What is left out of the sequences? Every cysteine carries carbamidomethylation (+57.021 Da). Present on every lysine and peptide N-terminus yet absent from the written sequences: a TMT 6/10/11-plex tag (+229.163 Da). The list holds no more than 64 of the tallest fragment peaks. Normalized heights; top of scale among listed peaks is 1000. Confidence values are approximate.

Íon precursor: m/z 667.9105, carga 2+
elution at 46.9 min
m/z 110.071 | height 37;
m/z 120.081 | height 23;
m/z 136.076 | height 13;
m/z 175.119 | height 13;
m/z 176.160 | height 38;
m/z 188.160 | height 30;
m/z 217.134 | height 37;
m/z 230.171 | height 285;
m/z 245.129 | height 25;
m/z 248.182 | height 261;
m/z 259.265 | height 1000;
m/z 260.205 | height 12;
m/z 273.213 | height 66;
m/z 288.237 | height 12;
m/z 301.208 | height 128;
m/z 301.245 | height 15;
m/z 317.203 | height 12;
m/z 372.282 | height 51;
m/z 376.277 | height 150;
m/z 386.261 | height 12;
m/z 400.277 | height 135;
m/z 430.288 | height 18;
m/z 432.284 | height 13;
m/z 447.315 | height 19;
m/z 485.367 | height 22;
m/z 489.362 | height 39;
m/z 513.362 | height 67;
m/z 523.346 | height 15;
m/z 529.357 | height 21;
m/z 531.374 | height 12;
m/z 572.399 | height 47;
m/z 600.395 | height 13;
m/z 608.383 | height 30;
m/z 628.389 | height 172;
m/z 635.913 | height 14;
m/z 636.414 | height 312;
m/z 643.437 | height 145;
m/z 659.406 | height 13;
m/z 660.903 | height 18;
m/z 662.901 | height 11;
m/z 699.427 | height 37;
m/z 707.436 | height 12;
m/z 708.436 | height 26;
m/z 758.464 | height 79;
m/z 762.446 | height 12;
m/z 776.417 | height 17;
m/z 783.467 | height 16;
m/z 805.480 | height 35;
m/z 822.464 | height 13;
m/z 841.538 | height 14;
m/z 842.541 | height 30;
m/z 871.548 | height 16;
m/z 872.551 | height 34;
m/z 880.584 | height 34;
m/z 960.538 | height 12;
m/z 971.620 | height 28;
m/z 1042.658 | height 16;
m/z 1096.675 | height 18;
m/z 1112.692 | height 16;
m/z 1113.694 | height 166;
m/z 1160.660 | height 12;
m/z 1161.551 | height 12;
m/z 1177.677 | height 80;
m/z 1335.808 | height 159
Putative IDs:
#1 AVIN(deam)AM(ox)IK	99%
Modified residues: deamidation on N4 and oxidation on M6
Calculated mass: 1333.8045 Da
Precursor mass error: +1.5 ppm
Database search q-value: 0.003
From protein: GTP cyclohydrolase 1 type 2 homolog (yqfO, P54472)
Protein positions: 215-222
Observed mass: 1333.806 Da
Stretches of unproven order: none
Annotation: y1 = 376.277 | y2 = 489.362 | y4 = 707.436 | y5 = 822.464 | b1 = 301.208 | b2 = 400.277 | b3 = 513.362 | b4 = 628.389 | b5 = 699.427 | y3-CH4SO = 572.399 | y4-CH4SO = 643.437 | y5-CH4SO = 758.464 | y6-CH4SO = 871.548 | a1 = 273.213 | a2 = 372.282 | a3 = 485.367 | a4 = 600.395 | prec-CH4SO²⁺ = 635.913 | intact tag = 230.171

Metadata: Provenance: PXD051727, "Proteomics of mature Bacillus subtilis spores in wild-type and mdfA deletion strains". The analysed material came from Bacillus subtilis PY79. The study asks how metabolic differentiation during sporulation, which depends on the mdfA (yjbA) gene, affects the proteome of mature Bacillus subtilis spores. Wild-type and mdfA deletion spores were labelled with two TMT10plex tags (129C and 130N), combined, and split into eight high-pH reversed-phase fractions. Sample conditions: strain: PY79; material: mature spores; extract: high pH reversed-phase peptide fraction; fraction: 4. The sample was digested using trypsin. Mass spectrometer: Orbitrap Fusion.